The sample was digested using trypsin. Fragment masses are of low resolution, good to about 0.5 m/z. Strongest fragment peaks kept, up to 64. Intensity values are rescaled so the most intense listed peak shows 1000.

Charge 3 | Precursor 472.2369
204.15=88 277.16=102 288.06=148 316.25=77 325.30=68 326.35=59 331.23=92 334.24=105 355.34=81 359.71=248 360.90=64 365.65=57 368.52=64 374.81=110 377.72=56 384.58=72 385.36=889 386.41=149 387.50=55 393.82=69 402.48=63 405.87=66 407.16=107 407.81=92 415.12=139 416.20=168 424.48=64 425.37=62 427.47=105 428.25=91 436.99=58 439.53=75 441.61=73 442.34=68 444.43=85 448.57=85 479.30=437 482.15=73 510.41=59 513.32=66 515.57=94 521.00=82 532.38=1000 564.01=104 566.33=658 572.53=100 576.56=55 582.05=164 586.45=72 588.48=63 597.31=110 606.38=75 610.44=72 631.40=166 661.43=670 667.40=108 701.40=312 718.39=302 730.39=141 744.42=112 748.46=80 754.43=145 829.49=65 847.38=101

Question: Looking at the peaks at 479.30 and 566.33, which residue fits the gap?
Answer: Gap 87.03: serine (S), residue mass 87.03.

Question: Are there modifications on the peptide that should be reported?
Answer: No reportable modification.

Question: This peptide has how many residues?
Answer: Residue count: 12.

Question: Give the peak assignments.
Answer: 204.15 is y2 +GK | 479.30 is y4 +FQ | 566.33 is y5 +S | 667.40 is y6 +T | 334.24 is y6++ | 754.43 is y7 +S | 377.72 is y7++ | 442.34 is y8++ +E | 385.36 is b3 +REV | 532.38 is b4 +F | 661.43 is b5 +E | 331.23 is b5++ | 748.46 is b6 +S | 374.81 is b6++ | 606.38 is b10++ | 730.39 is b6-H2O | 597.31 is b10-H2O++ | 386.41 is b3 isotope

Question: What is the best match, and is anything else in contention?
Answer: REVFESTSFQGK
P(correct): 0.99
Could also be: none close

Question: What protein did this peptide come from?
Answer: F-box only protein 41 (Fbxo41, Q6NS60, Mus musculus), residues 81 to 92 (shared; other genes: 1).

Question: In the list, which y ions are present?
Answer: y2, y4, y5, y6, y7 and y8.

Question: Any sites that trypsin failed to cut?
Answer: 1 left uncut: after R1.

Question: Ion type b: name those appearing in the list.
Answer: b3, b4, b5, b6 and b10.